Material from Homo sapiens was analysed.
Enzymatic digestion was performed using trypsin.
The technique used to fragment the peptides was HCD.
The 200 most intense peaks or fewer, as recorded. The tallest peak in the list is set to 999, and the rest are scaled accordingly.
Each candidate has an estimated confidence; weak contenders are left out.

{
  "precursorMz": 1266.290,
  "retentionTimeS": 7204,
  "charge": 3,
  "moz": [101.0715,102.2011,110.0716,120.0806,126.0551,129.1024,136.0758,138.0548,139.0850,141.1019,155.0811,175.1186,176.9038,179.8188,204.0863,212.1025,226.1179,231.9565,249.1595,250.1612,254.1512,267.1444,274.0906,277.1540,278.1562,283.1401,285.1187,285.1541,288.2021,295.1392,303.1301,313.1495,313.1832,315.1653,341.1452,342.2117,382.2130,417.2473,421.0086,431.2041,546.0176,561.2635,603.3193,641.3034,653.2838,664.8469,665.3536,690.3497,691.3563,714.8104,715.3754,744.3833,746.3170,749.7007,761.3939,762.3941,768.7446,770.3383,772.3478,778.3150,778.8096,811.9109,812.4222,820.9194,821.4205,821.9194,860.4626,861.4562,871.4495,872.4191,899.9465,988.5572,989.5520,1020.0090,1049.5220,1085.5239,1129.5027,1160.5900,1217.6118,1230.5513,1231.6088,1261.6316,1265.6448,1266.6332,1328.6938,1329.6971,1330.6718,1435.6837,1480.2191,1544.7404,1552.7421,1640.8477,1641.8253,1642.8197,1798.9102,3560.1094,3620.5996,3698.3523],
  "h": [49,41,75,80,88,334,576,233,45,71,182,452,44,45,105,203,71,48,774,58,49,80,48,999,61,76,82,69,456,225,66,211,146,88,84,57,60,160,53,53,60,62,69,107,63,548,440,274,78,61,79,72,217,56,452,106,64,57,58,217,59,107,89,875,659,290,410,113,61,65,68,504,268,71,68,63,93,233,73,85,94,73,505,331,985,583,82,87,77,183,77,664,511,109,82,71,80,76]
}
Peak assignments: 120.0806 [F immonium], 136.0758 [Y immonium], 155.0811 [internal-PG], 175.1186 [y1], 212.1025 [internal-PGG], 226.1179 [internal-PAG], 249.1595 [a2], 250.1612 [a2 isotope], 277.1540 [b2], 278.1562 [b2 isotope], 285.1187 [internal-SNT-H2O], 288.2021 [y2], 303.1301 [internal-SNT], 313.1495 [internal-GTPG], 315.1653 [internal-ISN], 341.1452 [internal-PAGD], 417.2473 [y3], 603.3193 [y4], 664.8469 [y12^2], 665.3536 [y12^2 isotope], 690.3497 [y5], 691.3563 [y5 isotope], 715.3754 [y13^2], 761.3939 [y6], 762.3941 [y6 isotope], 811.9109 [y16-H2O^2], 820.9194 [y16^2], 821.4205 [y16^2 isotope], 821.9194 [y16^2 2nd isotope], 860.4626 [y7], 871.4495 [y17^2], 899.9465 [y18^2], 988.5572 [y8], 989.5520 [y8 isotope], 1160.5900 [y10], 1328.6938 [y12], 1329.6971 [y12 isotope], 1435.6837 [y30^2], 1544.7404 [b33-H2O^2], 1552.7421 [y32^2], 1640.8477 [y16], 1798.9102 [y18]
Candidate sequences: {"IYISNTFSPSKAEGDSAGTAGTPGGTPAGDKVASWELR at M+1": 0.90}
Modifications: none
Explained intensity: 68%
Backbone bonds with an ion: 17 of 37
From protein: SWI/SNF-related matrix-associated actin-dependent regulator of chromatin subfamily D member 2 (SMARCD2, Q92925)
Position in protein: 196-233
Protein's organism: Homo sapiens
Observed mass: 3795.848 Da (M+1 peak)
Residues the ladder does not order: I1-Y2, I3-T6, F7-S8, P9-A20, P23-G25, P27-A28, G29-D30